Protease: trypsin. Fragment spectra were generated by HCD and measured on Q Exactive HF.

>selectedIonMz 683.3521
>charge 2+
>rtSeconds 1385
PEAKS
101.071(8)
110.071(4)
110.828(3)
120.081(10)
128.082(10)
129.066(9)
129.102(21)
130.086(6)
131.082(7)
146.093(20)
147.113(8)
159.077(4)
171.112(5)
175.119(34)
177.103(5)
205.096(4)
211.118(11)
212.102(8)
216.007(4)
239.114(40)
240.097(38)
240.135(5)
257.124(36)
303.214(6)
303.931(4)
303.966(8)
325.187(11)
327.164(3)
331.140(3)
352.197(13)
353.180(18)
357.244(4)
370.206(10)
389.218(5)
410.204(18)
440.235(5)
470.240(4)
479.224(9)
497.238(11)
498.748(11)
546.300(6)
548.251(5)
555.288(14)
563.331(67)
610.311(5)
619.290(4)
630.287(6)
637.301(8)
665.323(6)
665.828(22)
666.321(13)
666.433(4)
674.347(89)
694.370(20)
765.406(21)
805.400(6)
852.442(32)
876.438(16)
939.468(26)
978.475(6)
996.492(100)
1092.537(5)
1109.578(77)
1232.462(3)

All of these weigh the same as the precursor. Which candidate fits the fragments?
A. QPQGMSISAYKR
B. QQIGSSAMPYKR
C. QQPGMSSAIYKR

Final answer: B, QQIGSSAMPYKR. Matched b and y ions stand at 2 for A, 14 for B and 5 for C.

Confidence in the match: secure
Interpreted peaks:
mz,ion
996.49,y(9)
674.35,prec-H2O++
1109.58,y(10)
563.33,y(4)
239.11,b(2)-H2O
240.10,b(2)-NH3
257.12,b(2)
175.12,y(1)
852.44,y(7)
939.47,y(8)
765.41,y(6)
694.37,y(5)
353.18,b(3)-NH3
410.20,b(4)-NH3
555.29,y(10)++
352.20,b(3)-H2O
497.24,b(5)-NH3
498.75,y(9)++
370.21,b(3)
101.07,a(1)
131.08,internal-SA-CO
978.48,y(9)-H2O
546.30,y(4)-NH3
303.21,y(2)
389.22,internal-PYK
171.11,internal-IG
610.31,y(11)-H2O++
1092.54,y(10)-NH3
159.08,internal-SA
470.24,y(8)++